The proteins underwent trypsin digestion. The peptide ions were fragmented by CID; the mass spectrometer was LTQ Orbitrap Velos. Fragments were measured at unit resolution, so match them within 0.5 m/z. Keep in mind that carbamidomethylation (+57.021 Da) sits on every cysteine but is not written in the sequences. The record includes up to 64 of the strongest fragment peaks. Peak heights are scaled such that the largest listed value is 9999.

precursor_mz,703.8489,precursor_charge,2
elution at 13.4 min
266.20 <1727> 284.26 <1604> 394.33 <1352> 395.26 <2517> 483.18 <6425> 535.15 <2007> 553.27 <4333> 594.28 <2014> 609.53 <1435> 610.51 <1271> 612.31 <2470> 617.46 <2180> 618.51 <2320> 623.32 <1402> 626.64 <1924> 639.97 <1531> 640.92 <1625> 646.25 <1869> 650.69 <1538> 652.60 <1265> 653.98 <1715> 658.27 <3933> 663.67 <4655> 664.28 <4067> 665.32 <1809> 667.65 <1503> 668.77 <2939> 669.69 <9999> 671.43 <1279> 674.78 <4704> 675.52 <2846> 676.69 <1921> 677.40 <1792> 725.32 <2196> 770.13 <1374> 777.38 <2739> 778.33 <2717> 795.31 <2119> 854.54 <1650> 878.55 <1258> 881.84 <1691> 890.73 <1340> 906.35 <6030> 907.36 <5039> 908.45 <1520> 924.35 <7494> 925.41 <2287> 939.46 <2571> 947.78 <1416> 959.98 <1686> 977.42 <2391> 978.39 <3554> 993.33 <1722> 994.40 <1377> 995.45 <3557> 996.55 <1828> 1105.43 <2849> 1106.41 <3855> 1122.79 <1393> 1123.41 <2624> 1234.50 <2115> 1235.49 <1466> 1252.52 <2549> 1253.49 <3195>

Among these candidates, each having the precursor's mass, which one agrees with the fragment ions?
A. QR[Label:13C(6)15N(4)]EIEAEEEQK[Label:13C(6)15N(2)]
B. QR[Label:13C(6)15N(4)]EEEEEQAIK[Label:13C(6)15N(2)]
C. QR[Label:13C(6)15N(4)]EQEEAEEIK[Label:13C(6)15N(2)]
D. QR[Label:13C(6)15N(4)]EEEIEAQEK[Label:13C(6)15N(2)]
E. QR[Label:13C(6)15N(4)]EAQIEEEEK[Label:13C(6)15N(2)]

Which one? D, QR[Label:13C(6)15N(4)]EEEIEAQEK[Label:13C(6)15N(2)].

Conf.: 0.99
Peaks accounted for:
* 284.26 = y2
* 483.18 = y4
* 535.15 = b4-H2O
* 553.27 = b4
* 594.28 = y5-H2O
* 612.31 = y5
* 639.97 = y10++
* 664.28 = b5-H2O
* 665.32 = b5-H2O iso1
* 725.32 = y6
* 777.38 = b6-H2O
* 795.31 = b6
* 854.54 = y7
* 906.35 = b7-H2O
* 924.35 = b7
* 925.41 = b7 iso1
* 977.42 = b8-H2O
* 978.39 = b8-NH3
* 995.45 = b8
* 996.55 = b8 iso1
* 1105.43 = b9-H2O
* 1106.41 = b9-NH3
* 1123.41 = b9
* 1234.50 = b10-H2O
* 1252.52 = b10